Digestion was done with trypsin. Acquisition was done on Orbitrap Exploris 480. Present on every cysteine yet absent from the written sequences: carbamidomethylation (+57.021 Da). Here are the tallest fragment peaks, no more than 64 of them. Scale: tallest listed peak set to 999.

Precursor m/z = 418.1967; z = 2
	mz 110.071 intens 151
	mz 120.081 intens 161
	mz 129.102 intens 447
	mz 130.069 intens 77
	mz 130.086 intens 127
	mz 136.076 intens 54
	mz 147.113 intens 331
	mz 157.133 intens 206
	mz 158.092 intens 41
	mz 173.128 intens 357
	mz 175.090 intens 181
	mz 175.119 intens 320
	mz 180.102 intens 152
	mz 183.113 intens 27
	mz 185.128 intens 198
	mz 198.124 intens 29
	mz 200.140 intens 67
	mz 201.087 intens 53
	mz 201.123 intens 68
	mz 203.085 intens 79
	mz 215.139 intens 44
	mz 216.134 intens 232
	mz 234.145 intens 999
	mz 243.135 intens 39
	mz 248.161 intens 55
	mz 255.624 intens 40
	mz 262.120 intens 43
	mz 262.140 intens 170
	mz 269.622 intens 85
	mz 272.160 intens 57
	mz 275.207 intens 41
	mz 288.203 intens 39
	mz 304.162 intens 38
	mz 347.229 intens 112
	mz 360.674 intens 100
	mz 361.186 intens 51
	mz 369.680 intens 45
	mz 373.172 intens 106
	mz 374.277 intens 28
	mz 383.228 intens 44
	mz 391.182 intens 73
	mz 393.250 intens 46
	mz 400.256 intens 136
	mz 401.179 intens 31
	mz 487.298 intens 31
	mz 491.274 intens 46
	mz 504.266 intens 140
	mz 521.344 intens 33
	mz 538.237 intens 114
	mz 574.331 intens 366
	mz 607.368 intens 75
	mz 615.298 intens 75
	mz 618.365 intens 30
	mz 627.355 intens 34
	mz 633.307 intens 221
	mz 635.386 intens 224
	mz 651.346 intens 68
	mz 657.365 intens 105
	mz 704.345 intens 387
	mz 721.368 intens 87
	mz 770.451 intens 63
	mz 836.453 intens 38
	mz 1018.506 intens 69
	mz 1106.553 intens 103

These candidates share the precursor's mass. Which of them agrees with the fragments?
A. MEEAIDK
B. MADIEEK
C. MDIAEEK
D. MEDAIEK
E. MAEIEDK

E

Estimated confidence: confident, 99%
Annotation: y1 147.113; y2 262.140; y3 391.182; y4 504.266; y5 633.307; y6 704.345; b2 203.085; y1-H2O 129.102; y1-NH3 130.086; y3-H2O 373.172; y5-H2O 615.298; a2 175.090